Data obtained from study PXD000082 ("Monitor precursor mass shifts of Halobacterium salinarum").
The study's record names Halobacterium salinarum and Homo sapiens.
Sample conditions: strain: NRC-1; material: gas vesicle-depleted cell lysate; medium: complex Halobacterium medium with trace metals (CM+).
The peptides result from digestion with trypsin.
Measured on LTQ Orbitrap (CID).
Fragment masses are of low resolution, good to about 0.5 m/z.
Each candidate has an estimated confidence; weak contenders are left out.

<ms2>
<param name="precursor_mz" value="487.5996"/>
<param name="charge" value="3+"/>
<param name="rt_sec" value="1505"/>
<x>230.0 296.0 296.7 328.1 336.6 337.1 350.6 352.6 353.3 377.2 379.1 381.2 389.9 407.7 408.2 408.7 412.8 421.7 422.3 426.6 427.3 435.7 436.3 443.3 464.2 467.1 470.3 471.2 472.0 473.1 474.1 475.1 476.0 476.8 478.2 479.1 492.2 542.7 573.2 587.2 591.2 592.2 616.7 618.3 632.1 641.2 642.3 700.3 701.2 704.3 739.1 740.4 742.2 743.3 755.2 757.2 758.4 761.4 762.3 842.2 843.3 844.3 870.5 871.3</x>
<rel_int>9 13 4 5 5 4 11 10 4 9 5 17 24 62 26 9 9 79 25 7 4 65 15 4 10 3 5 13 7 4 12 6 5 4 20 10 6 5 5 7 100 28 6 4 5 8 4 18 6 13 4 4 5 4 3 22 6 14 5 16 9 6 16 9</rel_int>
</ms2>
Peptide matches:
- TKLEDLGLVDTEK 0.99
PTMs: none | Theoretical neutral mass: 1459.7770 Da | Precursor mass error: -0.0 ppm | Intensity explained: 47% | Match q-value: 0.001 | Source protein: HTH domain protein (VNG_1412H, Q9HPY7) | Residues: 240-252
Fragment matches: b2 at 230.0, y5 2+ at 296.0, b6 2+ at 350.6, y6 2+ at 352.6, y3 at 377.2, b7 2+ at 379.1, y7 2+ at 381.2, b8 2+ at 435.7, y4-H2O at 474.1, y4 at 492.2, y5-H2O at 573.2, b5 at 587.2, y5 at 591.2, y5 isotope at 592.2, b6 at 700.3, b6 isotope at 701.2, y6 at 704.3, b7 at 757.2, b7 isotope at 758.4, y7 at 761.4, y7 isotope at 762.3, b8 at 870.5, b8 isotope at 871.3